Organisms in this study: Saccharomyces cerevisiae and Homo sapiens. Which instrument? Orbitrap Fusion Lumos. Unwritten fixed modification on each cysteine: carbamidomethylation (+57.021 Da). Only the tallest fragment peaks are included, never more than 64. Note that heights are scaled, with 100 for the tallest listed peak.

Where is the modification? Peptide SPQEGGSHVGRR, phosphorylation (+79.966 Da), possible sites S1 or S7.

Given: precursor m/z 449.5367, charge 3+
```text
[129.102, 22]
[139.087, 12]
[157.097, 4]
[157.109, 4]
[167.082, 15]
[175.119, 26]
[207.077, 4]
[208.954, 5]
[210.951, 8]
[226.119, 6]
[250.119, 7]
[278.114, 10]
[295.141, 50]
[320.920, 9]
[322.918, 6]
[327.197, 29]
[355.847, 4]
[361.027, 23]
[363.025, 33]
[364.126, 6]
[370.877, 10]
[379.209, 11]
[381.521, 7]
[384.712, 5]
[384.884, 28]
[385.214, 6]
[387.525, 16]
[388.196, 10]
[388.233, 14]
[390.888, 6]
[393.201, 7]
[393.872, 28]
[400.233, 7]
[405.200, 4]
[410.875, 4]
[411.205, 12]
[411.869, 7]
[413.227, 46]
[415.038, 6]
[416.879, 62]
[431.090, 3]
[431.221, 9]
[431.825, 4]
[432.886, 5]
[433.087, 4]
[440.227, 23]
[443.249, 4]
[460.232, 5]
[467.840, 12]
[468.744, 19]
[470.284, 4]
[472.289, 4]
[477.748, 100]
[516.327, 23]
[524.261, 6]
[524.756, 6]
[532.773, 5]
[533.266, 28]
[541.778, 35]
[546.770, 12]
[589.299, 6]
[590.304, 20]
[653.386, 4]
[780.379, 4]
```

S1 bears the modification, and the peptide is S[Phospho]PQEGGSHVGRR. With the modification on S1 there is a fit to y8^2+ at 413.227, y9^2+ at 477.748 and y10^2+ at 541.778; with it on S7 there is not.

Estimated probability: 0.99
Explained peaks: 129.102 int(VG-28), 157.097 int(VG), 157.109 y1-18, 167.082 b2-98, 175.119 y1, 226.119 int(PQ), 295.141 b3-98, 384.712 y7^2+, 393.872 y11^3+, 413.227 y8^2+, 416.879 parent-98^3+, 468.744 y9-18^2+, 470.284 y4-17, 477.748 y9^2+, 532.773 y10-18^2+, 533.266 y10-17^2+, 541.778 y10^2+, 590.304 y11^2+